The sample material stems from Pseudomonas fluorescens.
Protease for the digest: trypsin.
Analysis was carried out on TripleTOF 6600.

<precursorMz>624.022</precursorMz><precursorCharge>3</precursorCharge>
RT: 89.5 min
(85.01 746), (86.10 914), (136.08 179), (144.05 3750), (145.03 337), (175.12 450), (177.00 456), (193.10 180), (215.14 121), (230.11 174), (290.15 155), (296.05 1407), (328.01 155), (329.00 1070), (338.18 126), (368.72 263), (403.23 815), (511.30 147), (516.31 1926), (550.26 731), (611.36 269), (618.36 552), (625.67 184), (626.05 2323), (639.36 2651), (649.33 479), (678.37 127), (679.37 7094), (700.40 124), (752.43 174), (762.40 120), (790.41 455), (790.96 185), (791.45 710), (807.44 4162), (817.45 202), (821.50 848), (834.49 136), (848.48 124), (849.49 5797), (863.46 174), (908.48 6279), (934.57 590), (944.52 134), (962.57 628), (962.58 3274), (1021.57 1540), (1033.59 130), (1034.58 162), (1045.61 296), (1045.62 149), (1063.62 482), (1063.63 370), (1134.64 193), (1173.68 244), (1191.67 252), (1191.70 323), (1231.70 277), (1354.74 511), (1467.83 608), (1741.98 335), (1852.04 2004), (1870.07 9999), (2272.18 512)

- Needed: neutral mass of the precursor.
  1869.044 Da, calculated as (m/z − 1.00728) × 3.

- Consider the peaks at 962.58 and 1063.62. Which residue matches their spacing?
  Gap of 101.04 observed, consistent with residue mass 101.05 for threonine (T).

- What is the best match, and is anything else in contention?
  GATGRPVPLLTQYLLDR, firm, 99%

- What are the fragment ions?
  86.10: immonium L/I
136.08: immonium Y
175.12: y1
215.14: LT internal
230.11: b3
403.23: y3
516.31: y4
611.36: a7
618.36: parent-17^3
639.36: b7
679.37: y5
790.41: y6-17
790.96: b15^2
807.44: y6
821.50: a9
848.48: b16^2
849.49: b9
908.48: y7
962.58: b10
1021.57: y8
1045.62: b11-18
1063.62: b11
1134.64: y9
1173.68: b12-18
1191.67: b12
1231.70: y10
1354.74: b13
1467.83: b14
1741.98: y15

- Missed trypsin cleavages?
  The peptide contains none.

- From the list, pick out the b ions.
  b3, b7, b9, b10, b11, b12, b13, b14, b15 and b16.